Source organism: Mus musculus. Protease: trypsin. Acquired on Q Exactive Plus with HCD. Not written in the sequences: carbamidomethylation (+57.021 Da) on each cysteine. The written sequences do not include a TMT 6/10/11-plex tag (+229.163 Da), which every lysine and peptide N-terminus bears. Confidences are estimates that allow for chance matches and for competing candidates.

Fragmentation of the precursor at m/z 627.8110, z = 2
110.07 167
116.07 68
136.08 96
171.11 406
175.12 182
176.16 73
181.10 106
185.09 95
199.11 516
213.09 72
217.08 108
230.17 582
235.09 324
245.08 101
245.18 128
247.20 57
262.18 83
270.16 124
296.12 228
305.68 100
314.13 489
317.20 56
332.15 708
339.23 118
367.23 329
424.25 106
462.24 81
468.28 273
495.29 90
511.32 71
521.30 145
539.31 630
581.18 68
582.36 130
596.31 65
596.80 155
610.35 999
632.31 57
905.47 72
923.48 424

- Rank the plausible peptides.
  HTAAPTDPTD (0.99)

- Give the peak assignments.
  235.09 y2, 332.15 y3, 367.23 b1, 468.28 b2, 539.31 b3, 610.35 b4, 923.48 b7, 462.24 b7++, 217.08 y2-H2O, 314.13 y3-H2O, 521.30 b3-H2O, 905.47 b7-H2O, 339.23 a1, 511.32 a3, 582.36 a4, 171.11 int. PT-CO, 181.10 int. PT-H2O, 185.09 int. DP-CO, 199.11 int. PT, 213.09 int. DP, 110.07 imm H, 230.17 cleaved tag

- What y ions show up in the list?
  y2 and y3.

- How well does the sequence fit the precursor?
  We calculate m/z 627.8118, so the error is -1.3 ppm.

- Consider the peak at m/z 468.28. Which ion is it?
  The identity of the m/z 468.28 peak is b2: the first 2 residues (HT), charge 1+.

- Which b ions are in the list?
  b1, b2, b3, b4 and b7.